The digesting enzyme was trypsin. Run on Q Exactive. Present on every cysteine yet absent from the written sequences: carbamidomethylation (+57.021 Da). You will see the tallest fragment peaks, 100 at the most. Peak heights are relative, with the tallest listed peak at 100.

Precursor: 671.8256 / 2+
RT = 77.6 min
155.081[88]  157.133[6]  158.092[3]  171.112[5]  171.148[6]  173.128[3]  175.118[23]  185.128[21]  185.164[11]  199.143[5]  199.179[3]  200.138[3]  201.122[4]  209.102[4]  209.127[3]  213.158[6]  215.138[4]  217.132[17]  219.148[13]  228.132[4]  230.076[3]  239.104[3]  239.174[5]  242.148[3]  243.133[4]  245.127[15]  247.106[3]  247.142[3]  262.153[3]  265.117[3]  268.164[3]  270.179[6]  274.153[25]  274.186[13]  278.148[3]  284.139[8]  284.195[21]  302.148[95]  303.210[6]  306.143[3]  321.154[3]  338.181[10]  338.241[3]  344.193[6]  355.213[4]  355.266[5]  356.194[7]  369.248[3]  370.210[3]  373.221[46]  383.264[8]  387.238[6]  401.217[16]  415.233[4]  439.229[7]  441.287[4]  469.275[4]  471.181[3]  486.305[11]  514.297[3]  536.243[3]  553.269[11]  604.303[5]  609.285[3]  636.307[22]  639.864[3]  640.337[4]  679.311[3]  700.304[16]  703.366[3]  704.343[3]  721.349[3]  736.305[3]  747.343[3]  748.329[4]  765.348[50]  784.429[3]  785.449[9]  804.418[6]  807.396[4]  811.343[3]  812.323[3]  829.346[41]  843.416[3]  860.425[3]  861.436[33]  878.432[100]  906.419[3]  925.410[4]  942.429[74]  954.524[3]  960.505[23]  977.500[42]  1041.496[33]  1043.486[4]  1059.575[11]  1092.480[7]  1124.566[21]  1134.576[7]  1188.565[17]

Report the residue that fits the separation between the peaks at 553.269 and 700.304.
The gap amounts to 147.035; the matching residue is methionine (M) with oxidation at residue mass 147.035.

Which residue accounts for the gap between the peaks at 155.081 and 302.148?
The gap comes to 147.067. The residue that fits is phenylalanine (F), residue mass 147.068.

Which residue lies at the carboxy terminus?
Arginine, symbol R.

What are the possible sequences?
GPFVLEM[+15.9949]NTYR
How sure: firm

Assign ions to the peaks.
m/z 155.081: b2
m/z 158.092: y1-NH3
m/z 175.118: y1
m/z 185.164: internal VL-CO
m/z 213.158: internal VL
m/z 215.138: internal LE-CO
m/z 217.132: internal PF-CO
m/z 219.148: internal FV-CO
m/z 243.133: internal LE
m/z 245.127: internal PF
m/z 247.106: internal TY-H2O
m/z 247.142: internal FV
m/z 265.117: internal TY
m/z 274.153: a3
m/z 284.139: b3-H2O
m/z 302.148: b3
m/z 321.154: y2-NH3
m/z 338.181: y2
m/z 344.193: internal PFV
m/z 373.221: a4
m/z 401.217: b4
m/z 439.229: y3
m/z 486.305: a5
m/z 514.297: b5
m/z 536.243: y4-NH3
m/z 553.269: y4
m/z 636.307: y5-CH4SO
m/z 700.304: y5
m/z 765.348: y6-CH4SO
m/z 811.343: y6-H2O
m/z 812.323: y6-NH3
m/z 829.346: y6
m/z 878.432: y7-CH4SO
m/z 925.410: y7-NH3
m/z 942.429: y7
m/z 977.500: y8-CH4SO
m/z 1041.496: y8
m/z 1124.566: y9-CH4SO
m/z 1188.565: y9

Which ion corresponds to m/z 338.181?
Identity of m/z 338.181: y2 - the last 2 residues (YR), charge 1+.

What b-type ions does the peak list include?
b2, b3, b4 and b5.

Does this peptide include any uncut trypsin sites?
None present.